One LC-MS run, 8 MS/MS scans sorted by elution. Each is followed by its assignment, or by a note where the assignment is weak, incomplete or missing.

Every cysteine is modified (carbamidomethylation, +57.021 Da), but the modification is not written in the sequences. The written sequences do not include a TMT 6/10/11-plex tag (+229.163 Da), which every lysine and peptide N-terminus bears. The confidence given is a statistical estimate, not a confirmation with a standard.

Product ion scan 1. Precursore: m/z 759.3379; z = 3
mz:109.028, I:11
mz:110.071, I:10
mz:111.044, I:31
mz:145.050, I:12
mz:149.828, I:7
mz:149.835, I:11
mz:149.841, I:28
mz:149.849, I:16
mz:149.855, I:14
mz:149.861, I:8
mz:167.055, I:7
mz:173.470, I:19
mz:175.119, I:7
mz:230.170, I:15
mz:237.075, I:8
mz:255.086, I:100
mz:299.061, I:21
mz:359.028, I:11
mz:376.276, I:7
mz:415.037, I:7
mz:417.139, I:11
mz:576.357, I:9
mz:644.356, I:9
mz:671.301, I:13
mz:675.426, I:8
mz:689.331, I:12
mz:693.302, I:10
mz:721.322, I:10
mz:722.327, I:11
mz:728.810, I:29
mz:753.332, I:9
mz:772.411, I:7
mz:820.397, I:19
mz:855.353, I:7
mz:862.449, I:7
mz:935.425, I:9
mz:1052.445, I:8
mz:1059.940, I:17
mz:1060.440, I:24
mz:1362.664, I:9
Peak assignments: 175.119 = y1 +R, 721.322 = y9, 820.397 = y10 +V, 935.425 = y11 +D, 644.356 = b6, 772.411 = b8 +AG, 753.332 = prec-18^3, 230.170 = tag ion
Candidate peptides:
  GTAAGGAGSSGSGGDDVGSGGSSGGR and a sodium ion in place of a proton (+21.982 Da), position not fixed by the fragments | 40%

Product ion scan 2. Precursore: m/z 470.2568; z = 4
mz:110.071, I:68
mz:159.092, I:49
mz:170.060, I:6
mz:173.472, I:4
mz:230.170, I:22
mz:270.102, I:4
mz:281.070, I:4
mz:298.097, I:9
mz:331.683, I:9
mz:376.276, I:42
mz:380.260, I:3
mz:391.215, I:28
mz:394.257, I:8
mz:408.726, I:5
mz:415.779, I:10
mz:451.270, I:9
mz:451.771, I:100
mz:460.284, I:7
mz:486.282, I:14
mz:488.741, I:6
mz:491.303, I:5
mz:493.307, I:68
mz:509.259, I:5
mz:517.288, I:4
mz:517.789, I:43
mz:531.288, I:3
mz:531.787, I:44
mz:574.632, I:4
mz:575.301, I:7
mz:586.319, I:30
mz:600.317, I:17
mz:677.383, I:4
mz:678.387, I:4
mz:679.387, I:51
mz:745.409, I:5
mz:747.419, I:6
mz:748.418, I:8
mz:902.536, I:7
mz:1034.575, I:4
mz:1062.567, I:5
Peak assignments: 376.276 = y1 +K, 491.303 = y2 +N(deam), 677.383 = y3 +W, 394.257 = b3^2 +KAE, 902.536 = b4 +D, 451.771 = b4^2, 1062.567 = b5 +C, 531.787 = b5^2, 600.317 = b6^2 +H, 1034.575 = a5, 270.102 = internal-CH-28, 298.097 = internal-CH, 110.071 = Imm-H, 159.092 = Imm-W, 230.170 = tag ion, 678.387 = y3 M+1, 679.387 = y3 M+2
Candidate peptides:
  KAEDCHWN(deam)K via the M+2 peak | 90%

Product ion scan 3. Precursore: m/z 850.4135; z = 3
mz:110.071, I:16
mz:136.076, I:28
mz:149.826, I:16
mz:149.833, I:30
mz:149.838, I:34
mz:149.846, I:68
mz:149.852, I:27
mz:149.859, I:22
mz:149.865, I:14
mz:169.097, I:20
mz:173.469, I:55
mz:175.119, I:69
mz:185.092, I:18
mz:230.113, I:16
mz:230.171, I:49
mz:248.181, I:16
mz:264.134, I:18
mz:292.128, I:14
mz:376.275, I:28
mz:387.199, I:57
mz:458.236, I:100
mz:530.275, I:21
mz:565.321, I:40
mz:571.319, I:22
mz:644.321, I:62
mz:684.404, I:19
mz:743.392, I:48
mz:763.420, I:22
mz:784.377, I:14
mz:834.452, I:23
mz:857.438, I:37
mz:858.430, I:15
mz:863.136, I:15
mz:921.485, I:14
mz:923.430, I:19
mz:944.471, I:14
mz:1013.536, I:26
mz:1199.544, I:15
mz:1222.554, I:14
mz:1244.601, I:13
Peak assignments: 175.119 = y1 +R, 387.199 = y3 +PD, 458.236 = y4 +A, 571.319 = y5 +I, 684.404 = y6 +L, 1013.536 = y9 +SNQ, 530.275 = b3 +DNA, 644.321 = b4 +N, 743.392 = b5 +V, 857.438 = b6 +N, 944.471 = b7 +S, 169.097 = internal-AP, 230.171 = tag ion
Candidate peptides:
  DNANVNSTSSSNNSNQLIAPDR via the M+2 peak | 80%
  DNANVNSTSSSNN(deam)SNQLIAPDR via the M+1 peak | 10%
  DNANVNSTSSSN(deam)NSNQLIAPDR via the M+1 peak | 5%

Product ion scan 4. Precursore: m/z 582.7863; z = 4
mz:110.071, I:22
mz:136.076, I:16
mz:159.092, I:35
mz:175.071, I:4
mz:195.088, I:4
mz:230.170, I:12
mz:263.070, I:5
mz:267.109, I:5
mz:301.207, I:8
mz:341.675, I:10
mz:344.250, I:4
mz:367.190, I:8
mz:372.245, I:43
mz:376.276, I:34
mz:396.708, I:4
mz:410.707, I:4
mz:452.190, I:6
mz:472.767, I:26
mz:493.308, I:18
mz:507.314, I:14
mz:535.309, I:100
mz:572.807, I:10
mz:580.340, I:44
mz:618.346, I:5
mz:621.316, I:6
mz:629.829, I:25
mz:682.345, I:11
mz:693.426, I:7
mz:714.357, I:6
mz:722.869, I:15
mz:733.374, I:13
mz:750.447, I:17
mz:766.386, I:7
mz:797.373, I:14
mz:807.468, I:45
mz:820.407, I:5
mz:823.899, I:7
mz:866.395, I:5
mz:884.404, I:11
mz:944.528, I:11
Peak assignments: 376.276 = y1 +K, 301.207 = b1 +A, 372.245 = b2 +A, 535.309 = b3 +Y, 682.345 = b4 +M(ox), 797.373 = b5 +D, 884.404 = b6 +S, 618.346 = b4-64, 733.374 = b5-64, 820.407 = b6-64, 866.395 = b6-18, 344.250 = a2, 507.314 = a3, 195.088 = internal-HG, 263.070 = internal-M(ox)D, 267.109 = internal-EH, 110.071 = Imm-H, 136.076 = Imm-Y, 159.092 = Imm-W, 230.170 = tag ion
Candidate peptides:
  AAYM(ox)DSWN(deam)AEHGGISNK via the M+2 peak | 45%
  AAYM(ox)DSWNAEHGGISN(deam)K via the M+2 peak | 30%
  AAYM(ox)DSWNAEHGGISNK via the M+3 peak | 10%

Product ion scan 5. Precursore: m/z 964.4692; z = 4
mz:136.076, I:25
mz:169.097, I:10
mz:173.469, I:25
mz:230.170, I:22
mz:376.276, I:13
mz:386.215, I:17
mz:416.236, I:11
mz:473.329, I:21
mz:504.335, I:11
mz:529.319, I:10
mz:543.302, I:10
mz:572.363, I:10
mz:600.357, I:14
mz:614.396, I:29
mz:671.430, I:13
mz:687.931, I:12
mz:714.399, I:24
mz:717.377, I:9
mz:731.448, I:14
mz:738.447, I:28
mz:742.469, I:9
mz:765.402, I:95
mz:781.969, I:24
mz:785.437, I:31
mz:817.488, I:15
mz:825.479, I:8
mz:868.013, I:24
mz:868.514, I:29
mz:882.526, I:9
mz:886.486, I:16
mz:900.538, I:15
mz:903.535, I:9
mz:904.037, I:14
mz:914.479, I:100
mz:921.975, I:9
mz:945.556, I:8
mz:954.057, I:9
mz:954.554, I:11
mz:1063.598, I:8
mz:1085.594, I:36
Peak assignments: 376.276 = y1 +K, 504.335 = y2 +Q, 738.447 = y4 +PH, 825.479 = y5 +S, 1085.594 = y7 +PY, 543.302 = y7^2, 765.402 = y11^2, 416.236 = b2 +AD, 529.319 = b3 +L, 600.357 = b4 +A, 714.399 = b5 +N, 785.437 = b6 +A, 914.479 = b7 +E, 572.363 = a4, 886.486 = a7, 136.076 = Imm-Y, 230.170 = tag ion
Candidate peptides:
  ADLANAEPPSADNNSTQSPSQ(deam)PPSYPYSPHQK | 25%
  ADLANAEPPSADN(deam)NSTQSPSQPPSYPYSPHQK | 20%
  ADLANAEPPSADNN(deam)STQSPSQPPSYPYSPHQK | 20%
  ADLANAEPPSADNNSTQSPSQPPSYPYSPHQK via the M+1 peak | 20%

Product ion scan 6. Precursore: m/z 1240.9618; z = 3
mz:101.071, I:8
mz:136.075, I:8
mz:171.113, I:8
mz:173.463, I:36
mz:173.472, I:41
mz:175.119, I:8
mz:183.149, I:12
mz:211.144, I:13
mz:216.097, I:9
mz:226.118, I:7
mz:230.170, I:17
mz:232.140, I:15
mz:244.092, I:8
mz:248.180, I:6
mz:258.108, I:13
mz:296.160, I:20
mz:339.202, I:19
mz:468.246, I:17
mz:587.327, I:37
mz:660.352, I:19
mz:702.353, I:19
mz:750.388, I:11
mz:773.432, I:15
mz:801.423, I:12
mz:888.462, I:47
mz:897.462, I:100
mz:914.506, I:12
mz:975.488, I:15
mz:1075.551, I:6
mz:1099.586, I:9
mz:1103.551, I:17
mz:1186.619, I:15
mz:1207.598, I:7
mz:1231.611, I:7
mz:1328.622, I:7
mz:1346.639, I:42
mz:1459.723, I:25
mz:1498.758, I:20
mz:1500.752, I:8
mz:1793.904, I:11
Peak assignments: 175.119 = y1 +R, 232.140 = y2 +G, 587.327 = y5 +QNI, 702.353 = y6 +D, 801.423 = y7 +V, 914.506 = y8 +L, 1099.586 = y10 +GQ, 1186.619 = y11 +S, 1498.758 = y14 +PSQ, 1793.904 = y17 +PPT, 897.462 = y17^2, 660.352 = b4, 773.432 = b5 +L, 888.462 = b6 +D, 975.488 = b7 +S, 1103.551 = b8 +Q, 1231.611 = b9 +Q, 1346.639 = b10 +D, 1459.723 = b11 +L, 1328.622 = b10-18, 171.113 = internal-IG, 183.149 = internal-LP-28, 211.144 = internal-LP, 216.097 = internal-QS, 244.092 = internal-QD, 258.108 = internal-QE, 296.160 = internal-PPT, 339.202 = internal-PIQ, 468.246 = internal-PIQE, 101.071 = Imm-Q, 230.170 = tag ion
Candidate peptides:
  SQSQLDSQQDLPIQEPPTPSQSGQLVDQNIGR via the M+1 peak | 95%

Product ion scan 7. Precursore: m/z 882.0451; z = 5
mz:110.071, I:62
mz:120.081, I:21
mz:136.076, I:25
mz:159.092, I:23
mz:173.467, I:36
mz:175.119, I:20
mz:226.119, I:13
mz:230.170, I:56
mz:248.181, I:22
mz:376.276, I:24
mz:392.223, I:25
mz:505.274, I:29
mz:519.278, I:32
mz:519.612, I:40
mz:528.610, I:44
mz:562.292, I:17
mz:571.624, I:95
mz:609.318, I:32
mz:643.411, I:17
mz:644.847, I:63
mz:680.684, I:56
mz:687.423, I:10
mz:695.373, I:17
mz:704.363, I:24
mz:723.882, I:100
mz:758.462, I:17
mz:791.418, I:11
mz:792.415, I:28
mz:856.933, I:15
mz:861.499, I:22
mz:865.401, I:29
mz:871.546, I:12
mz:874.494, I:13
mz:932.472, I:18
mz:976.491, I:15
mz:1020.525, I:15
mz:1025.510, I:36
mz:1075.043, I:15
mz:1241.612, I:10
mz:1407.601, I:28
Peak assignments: 175.119 = y1 +R, 505.274 = y5, 865.401 = y9, 1407.601 = y15, 932.472 = y17^2 +VK, 1025.510 = y18^2 +W, 1075.043 = y19^2 +V, 1241.612 = y22^2 +DAF, 644.847 = b11^2, 695.373 = b12^2 +T, 723.882 = b13^2 +G, 792.415 = b14^2 +H, 528.610 = b14^3, 856.933 = b15^2 +E, 571.624 = b15^3, 609.318 = b16^3 +L, 1020.525 = b18^2 +VD, 680.684 = b18^3, 704.363 = b19^3 +A, 643.411 = internal-WVK, 110.071 = Imm-H, 120.081 = Imm-F, 159.092 = Imm-W, 230.170 = tag ion
Candidate peptides:
  GTGFGVRPTAN(deam)TGHELVDAFVWVKPGGESDGTSDTSAAR | 80%

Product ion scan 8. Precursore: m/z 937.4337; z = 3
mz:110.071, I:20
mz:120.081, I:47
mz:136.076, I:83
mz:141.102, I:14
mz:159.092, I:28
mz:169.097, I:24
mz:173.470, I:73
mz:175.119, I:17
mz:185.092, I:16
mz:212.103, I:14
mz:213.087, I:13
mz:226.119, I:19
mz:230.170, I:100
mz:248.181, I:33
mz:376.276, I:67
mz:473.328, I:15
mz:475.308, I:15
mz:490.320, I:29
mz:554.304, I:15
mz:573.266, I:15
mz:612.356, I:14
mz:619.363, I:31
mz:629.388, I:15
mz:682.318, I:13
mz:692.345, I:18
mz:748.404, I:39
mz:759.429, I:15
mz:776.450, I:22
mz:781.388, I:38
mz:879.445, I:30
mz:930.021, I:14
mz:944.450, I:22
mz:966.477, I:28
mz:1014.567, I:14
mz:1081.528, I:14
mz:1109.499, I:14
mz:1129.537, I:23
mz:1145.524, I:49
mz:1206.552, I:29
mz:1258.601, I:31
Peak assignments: 376.276 = y1 +K, 490.320 = y2 +N, 619.363 = y3 +E, 748.404 = y4 +E, 879.445 = y5 +M, 966.477 = y6 +S, 1129.537 = y7 +Y, 136.076 = Imm-Y, 230.170 = tag ion
Candidate peptides:
  N(deam)M(ox)TSVYSGGLMYEYSMEENK via the M+2 peak | 60%
  NM(ox)TSVYSGGLMYEYSMEENK via the M+3 peak | 20%
  NMTSVYSGGLM(ox)YEYSMEENK via the M+3 peak | 10%

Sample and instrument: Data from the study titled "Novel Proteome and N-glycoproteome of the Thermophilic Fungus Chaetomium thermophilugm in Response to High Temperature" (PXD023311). Taxonomy: Thermochaetoides thermophila. Sample details: strain: CGMCC 3.17990; material: mycelium; medium: CCM medium; time: 3 days growth; temperature: 30, 50 and 55 °C mixed in one TMT set; fraction: 3. Digestion enzyme: trypsin. How were the spectra acquired? On Q Exactive Plus, using HCD.